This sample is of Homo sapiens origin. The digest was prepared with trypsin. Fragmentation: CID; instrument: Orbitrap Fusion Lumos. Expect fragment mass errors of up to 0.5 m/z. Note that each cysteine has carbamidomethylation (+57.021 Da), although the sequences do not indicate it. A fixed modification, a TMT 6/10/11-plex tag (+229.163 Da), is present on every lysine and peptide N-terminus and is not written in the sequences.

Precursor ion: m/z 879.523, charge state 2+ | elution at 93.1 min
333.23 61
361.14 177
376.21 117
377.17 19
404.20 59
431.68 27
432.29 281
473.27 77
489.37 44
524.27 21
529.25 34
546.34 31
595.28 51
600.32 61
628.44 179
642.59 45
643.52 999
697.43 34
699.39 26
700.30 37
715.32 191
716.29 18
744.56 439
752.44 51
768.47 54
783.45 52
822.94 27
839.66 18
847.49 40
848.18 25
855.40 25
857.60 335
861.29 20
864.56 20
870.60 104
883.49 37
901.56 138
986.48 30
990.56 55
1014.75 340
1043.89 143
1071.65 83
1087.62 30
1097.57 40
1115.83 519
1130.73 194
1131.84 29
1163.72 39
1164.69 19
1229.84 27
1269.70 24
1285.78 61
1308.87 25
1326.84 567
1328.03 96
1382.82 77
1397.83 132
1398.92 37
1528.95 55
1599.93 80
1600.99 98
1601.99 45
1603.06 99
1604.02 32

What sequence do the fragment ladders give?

In neutral form, the 2+ precursor at m/z 879.523 has a mass of 1757.031 Da.

y series, reading in from the C-terminus, initial value water plus a proton (19.018):
y1 376.21: +357.19 = K(+229.16)
y2 489.37: +113.16 = L/I
y3 546.34: +56.97 = G
y4 643.52: +97.18 = P
y5 744.56: +101.04 = T
y6 857.60: +113.04 = L/I
y7 1043.89: +186.29 = W
y8 1130.73: +86.84 = S
y9 1229.84: +99.11 = V
y10 1326.84: +97.00 = P
y11 1397.83: +70.99 = A
Gap between the last y ion and the whole peptide (MH+): 360.21 = M with the terminal +229.16

The b ladder begins at 1.007 (a proton) and is read from the N-terminus:
b1 361.14: +360.13 = M with the terminal +229.16
b2 432.29: +71.15 = A
b3 529.25: +96.96 = P
b4 628.44: +99.19 = V
b5 715.32: +86.88 = S
b6 901.56: +186.24 = W
b7 1014.75: +113.19 = L/I
b8 1115.83: +101.08 = T
b10 1269.70: +153.87 = perhaps G + P (order unknown)
b11 1382.82: +113.12 = L/I
The whole peptide (MH+ - H2O) lies 357.21 above the last b ion, matching K(+229.16)

The matched peptide is MAPVSWITPGLK, calculated mass 1757.032 Da. Telling L from I takes more than these masses.

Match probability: 99%
Interpreted peaks: a1 = 333.23 | b1 = 361.14 | y1 = 376.21 | y1 isotope = 377.17 | b2 = 432.29 | y2 = 489.37 | b3 = 529.25 | y3 = 546.34 | a4 = 600.32 | b4 = 628.44 | y4 = 643.52 | b5-H2O = 697.43 | y11++ = 699.39 | b5 = 715.32 | b5 isotope = 716.29 | y5 = 744.56 | y6-H2O = 839.66 | y6 = 857.60 | prec-H2O++ = 870.60 | b6-H2O = 883.49 | b6 = 901.56 | b7 = 1014.75 | y7 = 1043.89 | a8 = 1087.62 | b8-H2O = 1097.57 | b8 = 1115.83 | y8 = 1130.73 | y8 isotope = 1131.84 | y9 = 1229.84 | b10 = 1269.70 | y10-H2O = 1308.87 | y10 = 1326.84 | y10 isotope = 1328.03 | b11 = 1382.82 | y11 = 1397.83 | y11 isotope = 1398.92